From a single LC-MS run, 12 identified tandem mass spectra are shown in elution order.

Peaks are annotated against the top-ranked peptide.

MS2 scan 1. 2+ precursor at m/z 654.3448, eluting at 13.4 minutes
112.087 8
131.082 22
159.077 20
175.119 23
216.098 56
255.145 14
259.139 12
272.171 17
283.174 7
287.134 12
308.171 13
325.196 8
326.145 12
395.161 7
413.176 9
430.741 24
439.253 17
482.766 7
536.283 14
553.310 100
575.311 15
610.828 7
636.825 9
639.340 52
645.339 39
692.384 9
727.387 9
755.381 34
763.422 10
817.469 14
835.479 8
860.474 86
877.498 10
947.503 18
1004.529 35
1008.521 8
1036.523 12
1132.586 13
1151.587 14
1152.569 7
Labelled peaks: y1 +R = 175.119, y2 +P = 272.171, y5 +PPS = 553.310, y8 +PAR = 877.498, y8++ = 439.253, y9++ +S = 482.766, y12++ +GAG = 575.311, y13++ +A = 610.828, b2 +SA = 159.077, b3 +G = 216.098, b4 +A = 287.134, b9 = 755.381, b12 +PPS = 1036.523, y2-NH3 = 255.145, y5-NH3 = 536.283, y6-NH3 = 692.384, y7-NH3 = 763.422, y8-NH3 = 860.474, y8-NH3++ = 430.741, y9-NH3 = 947.503, y10-NH3 = 1004.529, y12-NH3 = 1132.586, b5-H2O = 326.145, b6-H2O = 413.176, a2 = 131.082, a4 = 259.139, a9 = 727.387, a12 = 1008.521, prec-H2O++ = 645.339, int. PAR = 325.196, R-NH3 immonium = 112.087
First choice: SAGAGSPARPPSPR, 99%
Mods: none | Theoretical neutral mass: 1306.6742 Da | Share of listed intensity explained: 84% | Precursor neutral mass: 1306.675 Da

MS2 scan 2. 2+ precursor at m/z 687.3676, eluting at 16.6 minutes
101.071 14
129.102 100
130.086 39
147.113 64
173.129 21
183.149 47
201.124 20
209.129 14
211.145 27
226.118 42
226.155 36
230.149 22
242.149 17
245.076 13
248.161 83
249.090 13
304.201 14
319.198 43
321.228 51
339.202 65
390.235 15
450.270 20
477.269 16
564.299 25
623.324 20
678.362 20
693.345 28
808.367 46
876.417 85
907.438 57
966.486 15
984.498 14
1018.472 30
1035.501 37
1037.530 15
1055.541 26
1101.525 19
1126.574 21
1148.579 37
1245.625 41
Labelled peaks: y1 +K = 147.113, y2 +T = 248.161, y3 +A = 319.198, y4 +A = 390.235, y5 +S = 477.269, y6 +S = 564.299, y7 +E = 693.345, y8 +D = 808.367, b2 +PL = 211.145, b3 +Q = 339.202, b9 = 984.498, b10 +A = 1055.541, b11 +A = 1126.574, y1-H2O = 129.102, y1-NH3 = 130.086, y2-H2O = 230.149, b9-H2O = 966.486, b10-H2O = 1037.530, a2 = 183.149, prec-H2O++ = 678.362, int. LQ = 242.149, int. DE = 245.076, Q immonium = 101.071
First choice: PLQVKDESSAATK, 90% or PLQKVDESSAATK, 5%
Mods: none | Theoretical neutral mass: 1372.7198 Da | Share of listed intensity explained: 58% | Precursor neutral mass: 1372.721 Da

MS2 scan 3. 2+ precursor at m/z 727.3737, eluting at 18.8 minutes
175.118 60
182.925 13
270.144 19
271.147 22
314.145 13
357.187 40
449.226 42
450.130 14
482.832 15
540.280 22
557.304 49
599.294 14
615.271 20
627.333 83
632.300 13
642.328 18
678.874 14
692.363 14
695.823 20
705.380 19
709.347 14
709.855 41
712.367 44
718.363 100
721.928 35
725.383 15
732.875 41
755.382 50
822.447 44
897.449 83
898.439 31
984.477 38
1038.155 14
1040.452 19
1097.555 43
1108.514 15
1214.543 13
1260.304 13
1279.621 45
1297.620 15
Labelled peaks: y1 +R = 175.118, y6 = 632.300, y9 +PPA = 897.449, y9++ = 449.226, y10 +S = 984.477, y11 +L = 1097.555, y12++ +R = 627.333, b3 +AER = 357.187, b5 +LS = 557.304, b8 +PPA = 822.447, b13 = 1279.621, y6-NH3 = 615.271, b5-NH3 = 540.280, prec-H2O++ = 718.363
First choice: AERLSPPAPSGSER, 90%
Mods: none | Theoretical neutral mass: 1452.7321 Da | Share of listed intensity explained: 55% | Precursor neutral mass: 1452.733 Da

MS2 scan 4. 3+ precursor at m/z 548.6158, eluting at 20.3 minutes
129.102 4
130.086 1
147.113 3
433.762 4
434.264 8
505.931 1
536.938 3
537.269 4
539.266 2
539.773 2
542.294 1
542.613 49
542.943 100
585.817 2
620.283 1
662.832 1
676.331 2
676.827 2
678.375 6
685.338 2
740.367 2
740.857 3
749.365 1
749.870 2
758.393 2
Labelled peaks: y1 +K = 147.113, y10++ = 585.817, y12++ +GK = 678.375, y13++ +C[Carbamidomethyl] = 758.393, y13+++ = 505.931, b12++ = 685.338, b13++ +Q = 749.365, y1-H2O = 129.102, y1-NH3 = 130.086, y13-NH3++ = 749.870, b11-NH3++ = 620.283, b12-H2O++ = 676.331, b12-NH3++ = 676.827, b13-H2O++ = 740.367, b13-NH3++ = 740.857, prec-H2O+++ = 542.613, prec-NH3+++ = 542.943
First choice: QC[Carbamidomethyl]GKAFRYASSLQK, 90%
Mods: carbamidomethylation on C2 | Theoretical neutral mass: 1642.8250 Da | Share of listed intensity explained: 88% | Precursor neutral mass: 1642.826 Da

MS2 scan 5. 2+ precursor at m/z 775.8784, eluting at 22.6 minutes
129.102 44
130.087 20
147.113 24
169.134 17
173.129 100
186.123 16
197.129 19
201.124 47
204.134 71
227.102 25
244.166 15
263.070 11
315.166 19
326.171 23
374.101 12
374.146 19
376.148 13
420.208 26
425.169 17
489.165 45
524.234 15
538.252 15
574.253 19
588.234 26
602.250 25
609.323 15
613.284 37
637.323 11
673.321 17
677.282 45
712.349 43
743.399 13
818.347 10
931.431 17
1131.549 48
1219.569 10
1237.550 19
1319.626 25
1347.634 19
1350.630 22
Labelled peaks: y1 +K = 147.113, y2 +G = 204.134, y4 +SE = 420.208, y11 = 1237.550, y12 +L = 1350.630, b2 +TV = 201.124, b7 = 743.399, b10 +LC[Carbamidomethyl]D = 1131.549, b12 +SE = 1347.634, y1-H2O = 129.102, y1-NH3 = 130.087, y2-H2O = 186.123, y3-H2O = 315.166, a2 = 173.129, a12 = 1319.626
First choice: TVLGSRELC[Carbamidomethyl]DSEGK, 90%
Mods: carbamidomethylation on C9 | Theoretical neutral mass: 1549.7406 Da | Share of listed intensity explained: 49% | Precursor neutral mass: 1549.742 Da

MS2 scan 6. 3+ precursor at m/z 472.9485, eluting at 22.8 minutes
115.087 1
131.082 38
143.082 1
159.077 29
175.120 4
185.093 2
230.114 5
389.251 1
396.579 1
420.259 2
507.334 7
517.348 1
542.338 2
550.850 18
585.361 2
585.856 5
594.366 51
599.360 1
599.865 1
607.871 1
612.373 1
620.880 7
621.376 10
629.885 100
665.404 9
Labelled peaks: y1 +R = 175.120, y3 +TL = 389.251, y4 +K = 517.348, y9++ = 507.334, y10++ +S = 550.850, y11++ +S = 594.366, y11+++ = 396.579, y12++ +A = 629.885, y12+++ = 420.259, y13++ +A = 665.404, b2 +SA = 159.077, b3 +A = 230.114, y10-NH3++ = 542.338, y11-H2O++ = 585.361, y11-NH3++ = 585.856, y12-H2O++ = 620.880, y12-NH3++ = 621.376, a2 = 131.082, int. AA-CO = 115.087, int. AA = 143.082
First choice: SAASSGARVLKTLR, 99%
Mods: none | Theoretical neutral mass: 1415.8209 Da | Share of listed intensity explained: 98% | Precursor neutral mass: 1415.824 Da

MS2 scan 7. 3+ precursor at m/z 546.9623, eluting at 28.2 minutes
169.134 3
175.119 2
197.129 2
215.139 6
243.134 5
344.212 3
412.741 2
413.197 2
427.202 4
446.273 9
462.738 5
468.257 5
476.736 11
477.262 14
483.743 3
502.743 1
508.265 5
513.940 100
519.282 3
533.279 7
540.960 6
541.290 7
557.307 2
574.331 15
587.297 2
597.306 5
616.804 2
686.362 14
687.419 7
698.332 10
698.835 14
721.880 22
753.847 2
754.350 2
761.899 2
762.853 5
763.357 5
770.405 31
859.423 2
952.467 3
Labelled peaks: y1 +R = 175.119, y4 +GLT = 446.273, y5 +Q = 574.331, y6 +L = 687.419, y6++ = 344.212, y7++ +H = 412.741, y8++ +E = 477.262, y12++ = 721.880, y13++ +P = 770.405, y13+++ = 513.940, b2 +VP = 197.129, b6 = 686.362, b8 +EH = 952.467, b8++ = 476.736, b9++ +L = 533.279, b10++ +Q = 597.306, y5-NH3 = 557.307, y8-H2O++ = 468.257, y13-NH3++ = 761.899, a2 = 169.134, prec-H2O+++ = 540.960, prec-NH3+++ = 541.290, int. LT = 215.139, int. PAFRD = 587.297
First choice: VPAFRDEHLQGLTR, 99%
Mods: none | Theoretical neutral mass: 1637.8638 Da | Share of listed intensity explained: 80% | Precursor neutral mass: 1637.865 Da

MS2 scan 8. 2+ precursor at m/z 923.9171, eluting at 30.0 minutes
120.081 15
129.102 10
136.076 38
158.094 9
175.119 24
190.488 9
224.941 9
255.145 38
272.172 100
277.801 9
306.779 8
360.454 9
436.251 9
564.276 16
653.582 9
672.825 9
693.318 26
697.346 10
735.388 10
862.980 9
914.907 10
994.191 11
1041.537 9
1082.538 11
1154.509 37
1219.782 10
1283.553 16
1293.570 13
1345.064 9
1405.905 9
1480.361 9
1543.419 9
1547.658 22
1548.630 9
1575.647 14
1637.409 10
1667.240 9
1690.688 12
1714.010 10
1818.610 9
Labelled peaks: y1 +R = 175.119, y2 +P = 272.172, y4 +YE = 564.276, y5 +E = 693.318, b9 = 1154.509, b10 +E = 1283.553, b12 +YE = 1575.647, y1-NH3 = 158.094, y2-NH3 = 255.145, a12 = 1547.658, prec-H2O++ = 914.907, F immonium = 120.081, Y immonium = 136.076
First choice: FSYRENLEDEYEPR, 90%
Mods: none | Theoretical neutral mass: 1845.8170 Da | Share of listed intensity explained: 58% | Precursor neutral mass: 1845.820 Da

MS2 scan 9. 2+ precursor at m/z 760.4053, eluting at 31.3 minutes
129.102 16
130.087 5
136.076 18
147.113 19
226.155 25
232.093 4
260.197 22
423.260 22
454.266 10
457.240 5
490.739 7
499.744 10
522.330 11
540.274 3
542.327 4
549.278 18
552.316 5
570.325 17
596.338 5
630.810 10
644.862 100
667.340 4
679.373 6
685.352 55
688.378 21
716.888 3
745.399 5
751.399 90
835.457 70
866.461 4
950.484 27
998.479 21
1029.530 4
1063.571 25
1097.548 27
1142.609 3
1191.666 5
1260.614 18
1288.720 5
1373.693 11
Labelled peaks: y1 +K = 147.113, y2 +L = 260.197, y3 +Y = 423.260, y4 +V = 522.330, y7 +PSE = 835.457, y8 +D = 950.484, y9 +L = 1063.571, y10 +K = 1191.666, y10++ = 596.338, y11 +P = 1288.720, y11++ = 644.862, y12++ +S = 688.378, y13++ +G = 716.888, b3 +SGS = 232.093, b5 +PK = 457.240, b6 +L = 570.325, b7 +D = 685.352, b10 +PSE = 998.479, b10++ = 499.744, b11 +V = 1097.548, b11++ = 549.278, b12 +Y = 1260.614, b12++ = 630.810, b13 +L = 1373.693, y1-H2O = 129.102, y1-NH3 = 130.087, y12-H2O++ = 679.373, b6-H2O = 552.316, b7-H2O = 667.340, b10-H2O++ = 490.739, b11-H2O++ = 540.274, a6 = 542.327, prec-H2O++ = 751.399, int. PK = 226.155, int. PKLD = 454.266, Y immonium = 136.076
First choice: SGSPKLDPSEVYLK, 99%
Mods: none | Theoretical neutral mass: 1518.7930 Da | Share of listed intensity explained: 98% | Precursor neutral mass: 1518.796 Da

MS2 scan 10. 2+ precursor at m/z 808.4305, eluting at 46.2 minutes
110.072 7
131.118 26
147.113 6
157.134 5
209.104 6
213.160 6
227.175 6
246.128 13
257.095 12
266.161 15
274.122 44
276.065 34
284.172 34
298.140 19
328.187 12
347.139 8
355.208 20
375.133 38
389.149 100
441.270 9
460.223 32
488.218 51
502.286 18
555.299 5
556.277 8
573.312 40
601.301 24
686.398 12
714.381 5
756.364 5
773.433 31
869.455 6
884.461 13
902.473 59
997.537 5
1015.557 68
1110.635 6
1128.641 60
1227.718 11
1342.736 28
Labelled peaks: y1 +K = 147.113, y2 +H = 284.172, y3 +A = 355.208, y5 +AF = 573.312, y6 +I = 686.398, y7 +S = 773.433, y8 +E = 902.473, y9 +I = 1015.557, y10 +L = 1128.641, y11 +V = 1227.718, y12 +D = 1342.736, b2 +LC[Carbamidomethyl] = 274.122, b3 +D = 389.149, b4 +V = 488.218, b5 +L = 601.301, b6 +I = 714.381, y2-H2O = 266.161, y8-H2O = 884.461, y10-H2O = 1110.635, a2 = 246.128, a4 = 460.223, int. AH = 209.104, int. VL = 213.160, int. LI = 227.175, int. C[Carbamidomethyl]D = 276.065, int. DVL = 328.187, int. C[Carbamidomethyl]DV = 375.133, int. DVLI = 441.270, H immonium = 110.072
First choice: LC[Carbamidomethyl]DVLIESIAFAHK, 99%
Mods: carbamidomethylation on C2 | Theoretical neutral mass: 1614.8440 Da | Share of listed intensity explained: 87% | Precursor neutral mass: 1614.846 Da

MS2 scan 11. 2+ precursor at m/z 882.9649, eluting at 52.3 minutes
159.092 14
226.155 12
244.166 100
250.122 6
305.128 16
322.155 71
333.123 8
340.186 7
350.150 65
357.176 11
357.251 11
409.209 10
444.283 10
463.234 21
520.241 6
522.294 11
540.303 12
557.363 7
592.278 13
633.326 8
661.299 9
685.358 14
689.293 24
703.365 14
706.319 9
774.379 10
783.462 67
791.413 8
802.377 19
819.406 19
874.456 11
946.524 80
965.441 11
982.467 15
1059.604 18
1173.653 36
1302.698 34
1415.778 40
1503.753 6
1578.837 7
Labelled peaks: y2 +PK = 244.166, y3 +I = 357.251, y4 +S = 444.283, y5 +L = 557.363, y7 +PE = 783.462, y8 +Y = 946.524, y9 +I = 1059.604, y10 +N = 1173.653, y11 +E = 1302.698, y12 +L = 1415.778, y13 +Y = 1578.837, b2 +WY = 350.150, b3 +L = 463.234, b4 +E = 592.278, b5 +N = 706.319, b6 +I = 819.406, b7 +Y = 982.467, y2-H2O = 226.155, b5-NH3 = 689.293, b6-NH3 = 802.377, b7-NH3 = 965.441, b12-H2O = 1503.753, a2 = 322.155, a6 = 791.413, prec-NH3++ = 874.456, int. PEL = 340.186, int. LEN = 357.176, int. YLEN = 520.241, int. PELSI = 540.303, W immonium = 159.092
First choice: WYLENIYPELSIPK, 99%
Mods: none | Theoretical neutral mass: 1763.9134 Da | Share of listed intensity explained: 88% | Precursor neutral mass: 1763.915 Da

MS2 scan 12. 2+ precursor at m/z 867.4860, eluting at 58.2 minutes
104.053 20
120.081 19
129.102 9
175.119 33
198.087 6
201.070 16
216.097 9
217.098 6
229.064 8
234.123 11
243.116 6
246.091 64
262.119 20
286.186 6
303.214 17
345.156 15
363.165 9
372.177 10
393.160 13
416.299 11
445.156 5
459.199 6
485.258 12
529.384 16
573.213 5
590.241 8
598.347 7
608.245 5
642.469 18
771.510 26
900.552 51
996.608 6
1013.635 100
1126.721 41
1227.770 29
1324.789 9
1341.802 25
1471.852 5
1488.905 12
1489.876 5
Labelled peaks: y1 +R = 175.119, y2 +K = 303.214, y3 +I = 416.299, y4 +L = 529.384, y5 +I = 642.469, y6 +E = 771.510, y7 +E = 900.552, y8 +L = 1013.635, y9 +I = 1126.721, y10 +T = 1227.770, y11 +N = 1341.802, b2 +MN = 246.091, b3 +F = 393.160, b5 +NT = 608.245, y2-NH3 = 286.186, y8-NH3 = 996.608, y11-NH3 = 1324.789, y12-NH3 = 1471.852, b2-NH3 = 229.064, b5-H2O = 590.241, int. NT-H2O = 198.087, int. NT = 216.097, int. NF-CO = 234.123, int. NF = 262.119, int. FNT-H2O = 345.156, int. FNT = 363.165, int. LEE = 372.177, int. ILEE = 485.258, M immonium = 104.053, F immonium = 120.081
First choice: MNFNTILEEILIKR, 99%
Mods: none | Theoretical neutral mass: 1732.9546 Da | Share of listed intensity explained: 89% | Precursor neutral mass: 1732.957 Da

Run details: Recorded for this sample: run type: standard. The fragments were produced by HCD. The sample consists of synthetic peptides.